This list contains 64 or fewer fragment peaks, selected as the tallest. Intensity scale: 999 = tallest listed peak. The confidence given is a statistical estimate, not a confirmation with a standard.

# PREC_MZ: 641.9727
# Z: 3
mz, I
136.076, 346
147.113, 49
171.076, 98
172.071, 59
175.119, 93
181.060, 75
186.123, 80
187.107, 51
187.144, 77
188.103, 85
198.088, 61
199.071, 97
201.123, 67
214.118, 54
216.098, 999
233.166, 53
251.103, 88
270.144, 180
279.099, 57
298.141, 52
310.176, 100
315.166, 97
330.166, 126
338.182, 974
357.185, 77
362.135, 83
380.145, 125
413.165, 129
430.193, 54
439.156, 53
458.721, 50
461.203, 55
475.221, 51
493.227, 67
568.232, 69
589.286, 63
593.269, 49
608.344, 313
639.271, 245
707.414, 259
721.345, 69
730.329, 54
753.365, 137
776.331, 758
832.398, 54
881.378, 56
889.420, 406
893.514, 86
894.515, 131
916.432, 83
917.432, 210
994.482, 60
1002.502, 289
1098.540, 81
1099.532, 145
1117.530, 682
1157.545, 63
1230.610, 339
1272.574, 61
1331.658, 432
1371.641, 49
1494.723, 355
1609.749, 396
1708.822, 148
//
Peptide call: TNVDYTIDLLHAS(fo)DYR
Confidence: fairly high, 90%
Modified residues: formylation on S13; Precursor mass error: -2.5 ppm; Share of listed intensity explained: 72%; Cleavages seen: 13 of 15; Precursor neutral mass: 1922.896 Da; Stretches of unproven order: T1-N2, S13-D14
Annotation: 216.098: b2, 338.182: y2, 776.331: y6, 1117.530: y9, 1331.658: y11, 889.420: y7, 1609.749: y13, 1494.723: y12, 136.076: Y immonium, 1230.610: y10, 1002.502: y8, 639.271: y5, 1708.822: y14, 413.165: b4-NH3, 330.166: int TID, 380.145: int DYT, 315.166: b3, 199.071: b2-NH3, 175.119: y1, 251.103: int DY-CO, 188.103: a2, 362.135: int DYT-H2O, 186.123: int NV-CO, 568.232: y4, 493.227: int DYTI, 198.088: b2-H2O, 279.099: int DY, 430.193: b4, 214.118: int NV, 439.156: int HAS(fo)D, 298.141: b3-NH3

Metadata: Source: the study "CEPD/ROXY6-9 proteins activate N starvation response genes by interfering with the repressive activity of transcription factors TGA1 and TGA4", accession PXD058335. Sample origin: Arabidopsis thaliana. The sample: strain: Col-0; material: root; treatment: biotin 150 µM, 1 h; extract: streptavidin pull-down of biotinylated proteins. Digestion protease: trypsin. Acquisition instrument: Q Exactive HF. Multiply charged fragments may be listed at their singly charged m/z, since the data were charge-deconvoluted.